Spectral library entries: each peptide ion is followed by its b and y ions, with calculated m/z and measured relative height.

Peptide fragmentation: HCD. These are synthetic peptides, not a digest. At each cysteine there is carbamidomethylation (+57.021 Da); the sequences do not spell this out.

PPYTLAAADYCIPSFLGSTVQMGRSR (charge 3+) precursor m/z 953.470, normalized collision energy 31
BEGIN PEAKS
175.119 (24) = y1
195.113 (10) = b2
262.151 (9) = y2
358.176 (36) = b3
459.224 (40) = b4
511.264 (8) = y9^2
572.308 (34) = b5
596.317 (8) = y11^2
643.345 (37) = b6
714.382 (23) = b7
761.893 (49) = y14^2
785.419 (15) = b8
898.451 (10) = y16^2
900.446 (52) = b9
934.489 (8) = y8
979.982 (100) = y17^2
1037.496 (26) = y18^2
1063.510 (16) = b10
1073.014 (55) = y19^2
1078.542 (14) = y10
1108.533 (71) = y20^2
1144.052 (55) = y21^2
1200.594 (26) = y22^2
1223.540 (7) = b11
1251.117 (30) = y23^2
1332.649 (15) = y24^2
END PEAKS

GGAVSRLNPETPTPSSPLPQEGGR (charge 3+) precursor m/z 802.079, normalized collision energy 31
BEGIN PEAKS
175.119 (5) = y1
186.087 (3) = b3
289.162 (14) = y3
322.162 (25) = y6^2
418.204 (4) = y4
426.738 (4) = b9^2
427.230 (7) = y8^2
470.746 (13) = y9^2
491.259 (5) = b10^2
528.289 (7) = b6
541.783 (11) = b11^2
546.263 (6) = y5
562.788 (39) = y11^2
590.309 (4) = b12^2
643.316 (72) = y6
661.839 (8) = y13^2
755.416 (78) = b8
756.400 (35) = y7
825.410 (3) = y16^2
853.453 (86) = y8
940.485 (28) = y9
981.511 (40) = b10
1027.517 (23) = y10
1082.559 (74) = b11
1124.569 (100) = y11
1225.617 (10) = y12
1280.659 (31) = b13
1322.670 (41) = y13
1423.718 (5) = y14
END PEAKS

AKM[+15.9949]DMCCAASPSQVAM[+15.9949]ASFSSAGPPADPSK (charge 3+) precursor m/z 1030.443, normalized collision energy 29
BEGIN PEAKS
147.113 (13) = y1
200.139 (12) = b2
234.145 (10) = y2
331.198 (75) = y3
446.225 (23) = y4
614.314 (18) = y6
624.299 (9) = y13^2
711.367 (93) = y7
727.780 (8) = b13^2
768.389 (100) = y8
777.314 (27) = b14^2
812.833 (15) = b15^2
839.426 (32) = y9
886.351 (13) = b16^2
921.869 (8) = b17^2
926.458 (48) = y10
965.385 (14) = b18^2
974.459 (10) = y20^2
984.341 (19) = b8
1013.490 (82) = y11
1055.378 (44) = b9
1142.410 (69) = b10
1160.558 (43) = y12
1247.590 (45) = y13
1318.627 (42) = y14
1326.495 (12) = b12
1454.553 (11) = b13
1465.663 (19) = y15
1536.700 (19) = y16
1553.621 (22) = b14
END PEAKS